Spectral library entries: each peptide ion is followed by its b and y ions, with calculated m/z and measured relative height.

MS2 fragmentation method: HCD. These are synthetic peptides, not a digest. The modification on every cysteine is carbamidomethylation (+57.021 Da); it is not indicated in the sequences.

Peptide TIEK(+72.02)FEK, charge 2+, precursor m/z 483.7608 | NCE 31
(752.383 100) = y5
(215.139 28) = b2
(423.224 23) = y3
(623.340 19) = y4
(147.113 17) = y1
(865.467 9) = y6
(276.155 8) = y2
(433.237 4) = y6(2+)
(344.182 1) = b3
(544.298 1) = b4
(691.366 1) = b5
(376.695 1) = y5(2+)
(820.409 1) = b6

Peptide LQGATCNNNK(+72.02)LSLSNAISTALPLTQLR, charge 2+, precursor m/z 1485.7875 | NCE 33
(727.446 100) = y6
(1099.647 39) = y10
(1484.843 24) = y14
(1684.959 23) = y16
(911.567 22) = y8
(1012.615 21) = y9
(175.119 20) = y1
(1212.731 20) = y11
(1798.043 16) = y17
(840.530 16) = y7
(517.309 15) = y4
(1597.927 13) = y15
(242.150 11) = b2

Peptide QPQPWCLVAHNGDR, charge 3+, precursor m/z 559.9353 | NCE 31
(175.119 100) = y1
(669.306 84) = y6
(662.814 69) = y11(2+)
(598.269 63) = y5
(461.210 49) = y4
(299.638 41) = y5(2+)
(768.375 37) = y7
(521.248 30) = y9(2+)
(335.157 30) = y6(2+)
(384.691 28) = y7(2+)
(1041.489 27) = y9
(881.459 27) = y8
(614.288 25) = y10(2+)
(347.167 24) = y3
(226.119 17) = b2
(441.233 16) = y8(2+)
(354.177 11) = b3
(290.146 7) = y2
(726.844 4) = y12(2+)
(1227.569 4) = y10
(910.424 3) = b7
(797.340 1) = b6
(609.298 1) = b10(2+)
(752.344 1) = b13(2+)

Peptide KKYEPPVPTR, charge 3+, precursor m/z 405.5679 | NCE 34
(373.219 100) = y3
(175.119 55) = y1
(129.102 29) = b2(2+)
(569.341 23) = y5
(372.208 14) = b6(2+)
(646.356 12) = b5
(323.682 8) = b5(2+)
(276.167 7) = y2
(472.288 7) = y4
(187.113 5) = y3(2+)
(666.393 4) = y6
(549.303 3) = b4
(236.648 3) = y4(2+)
(420.261 3) = b3

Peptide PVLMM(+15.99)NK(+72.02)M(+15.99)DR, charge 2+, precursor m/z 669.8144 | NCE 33
(197.128 100) = b2
(310.213 40) = b3
(175.119 36) = y1
(1142.500 31) = y8
(1029.416 28) = y7
(898.376 24) = y6
(751.340 18) = y5
(637.297 7) = y4
(437.181 5) = y3
(571.754 5) = y8(2+)
(449.691 4) = y6(2+)
(290.146 4) = y2
(621.288 4) = y9(2+)

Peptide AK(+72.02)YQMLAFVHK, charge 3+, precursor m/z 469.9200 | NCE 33
(272.160 100) = b2
(284.172 72) = y2
(601.346 64) = y5
(563.282 43) = b4
(147.113 36) = y1
(694.323 29) = b5
(530.309 28) = y4
(383.240 26) = y3
(435.224 25) = b3
(714.430 23) = y6
(845.470 20) = y7
(265.658 9) = y4(2+)
(973.529 7) = y8

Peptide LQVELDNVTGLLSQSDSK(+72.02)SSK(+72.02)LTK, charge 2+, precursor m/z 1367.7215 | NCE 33
(242.150 100) = b2
(1439.722 57) = y12
(735.425 40) = y6
(341.218 35) = b3
(1224.632 34) = y10
(1022.573 33) = y8
(648.393 31) = y5
(470.261 29) = b4
(1552.806 26) = y13
(248.160 24) = y2
(1823.960 23) = y16
(561.361 19) = y4
(1722.912 17) = y15
(911.483 16) = b8
(912.483 15) = y16(2+)
(361.245 14) = y3
(935.541 12) = y7
(147.113 11) = y1
(812.415 11) = b7
(1137.600 10) = y9
(698.372 10) = b6
(583.345 9) = b5
(1352.690 9) = y11
(1012.531 6) = b9

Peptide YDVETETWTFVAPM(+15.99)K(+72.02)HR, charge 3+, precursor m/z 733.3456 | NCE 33
(175.119 100) = y1
(756.382 38) = y5
(279.098 35) = b2
(827.419 33) = y6
(926.488 17) = y7
(1174.604 13) = y9
(1073.556 12) = y8
(378.695 11) = y5(2+)
(731.369 6) = y11(2+)
(378.166 5) = b3
(1461.731 4) = y11
(512.294 3) = y3
(312.178 3) = y2

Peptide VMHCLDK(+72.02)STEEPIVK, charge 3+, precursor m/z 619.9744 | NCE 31
(456.318 100) = y4
(147.113 89) = y1
(815.451 84) = y7
(246.181 66) = y2
(902.483 61) = y8
(714.403 58) = y6
(368.175 56) = b3
(585.361 53) = y5
(745.874 42) = y12(2+)
(408.229 37) = y7(2+)
(228.663 10) = y4(2+)
(378.662 8) = b6(2+)
(357.705 7) = y6(2+)
(528.206 7) = b4
(359.265 7) = y3
(665.859 5) = y11(2+)
(522.236 2) = b8(2+)

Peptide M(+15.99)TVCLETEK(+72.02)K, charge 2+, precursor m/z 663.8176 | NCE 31
(249.090 100) = b2
(819.446 60) = y6
(147.113 60) = y1
(348.159 48) = b3
(577.319 48) = y4
(347.229 37) = y2
(706.362 28) = y5
(621.273 7) = b5
(590.765 5) = b9(2+)